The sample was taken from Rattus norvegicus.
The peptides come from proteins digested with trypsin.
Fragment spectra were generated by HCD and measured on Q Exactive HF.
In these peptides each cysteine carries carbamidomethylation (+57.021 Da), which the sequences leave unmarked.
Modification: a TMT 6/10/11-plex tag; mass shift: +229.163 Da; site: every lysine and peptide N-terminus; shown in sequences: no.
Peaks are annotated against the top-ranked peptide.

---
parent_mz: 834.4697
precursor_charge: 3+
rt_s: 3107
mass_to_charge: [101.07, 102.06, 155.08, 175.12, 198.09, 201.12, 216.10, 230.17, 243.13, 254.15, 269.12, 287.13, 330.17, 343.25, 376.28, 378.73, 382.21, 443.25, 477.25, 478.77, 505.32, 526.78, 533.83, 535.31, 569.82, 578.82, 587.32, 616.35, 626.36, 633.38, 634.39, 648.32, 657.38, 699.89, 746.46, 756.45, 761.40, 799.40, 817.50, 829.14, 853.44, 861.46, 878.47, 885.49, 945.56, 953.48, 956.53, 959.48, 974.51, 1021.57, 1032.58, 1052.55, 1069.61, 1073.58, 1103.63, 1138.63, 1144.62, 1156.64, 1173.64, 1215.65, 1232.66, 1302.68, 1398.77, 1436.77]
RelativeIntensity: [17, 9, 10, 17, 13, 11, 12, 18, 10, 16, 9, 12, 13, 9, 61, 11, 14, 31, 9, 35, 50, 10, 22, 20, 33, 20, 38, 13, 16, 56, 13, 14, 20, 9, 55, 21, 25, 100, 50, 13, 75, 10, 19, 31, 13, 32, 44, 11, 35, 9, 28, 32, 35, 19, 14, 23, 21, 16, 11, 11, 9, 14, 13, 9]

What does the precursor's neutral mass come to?
In daltons, 2500.387, from (m/z − 1.00728) × 3.

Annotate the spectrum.
376.28 -> y1 | 505.32 -> y2 | 633.38 -> y3 | 746.46 -> y4 | 817.50 -> y5 | 945.56 -> y6 | 1103.63 -> y8 | 1232.66 -> y9 | 343.25 -> b1 | 657.38 -> b4 | 756.45 -> b5 | 885.49 -> b6 | 956.53 -> b7 | 1069.61 -> b8 | 1156.64 -> b9 | 1398.77 -> b11 | 616.35 -> y3-NH3 | 1215.65 -> y9-NH3 | 1138.63 -> b9-H2O | 269.12 -> internal ASQ-H2O | 287.13 -> internal ASQ | 330.17 -> internal SLE | 443.25 -> internal LSLE | 101.07 -> imm. Q | 102.06 -> imm. E | 230.17 -> tag ion

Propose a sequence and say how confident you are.
1) LEGQVEALSLEASQALQEK, firm, 99%

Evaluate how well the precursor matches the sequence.
Error +3.3 ppm vs. calculated m/z 834.4670.

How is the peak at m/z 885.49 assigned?
The peak at m/z 885.49 is b6: the first 6 residues (LEGQVE), charge 1+.

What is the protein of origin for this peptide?
Golgin A3 (Golga3, D3ZLD5), residues 413 to 431.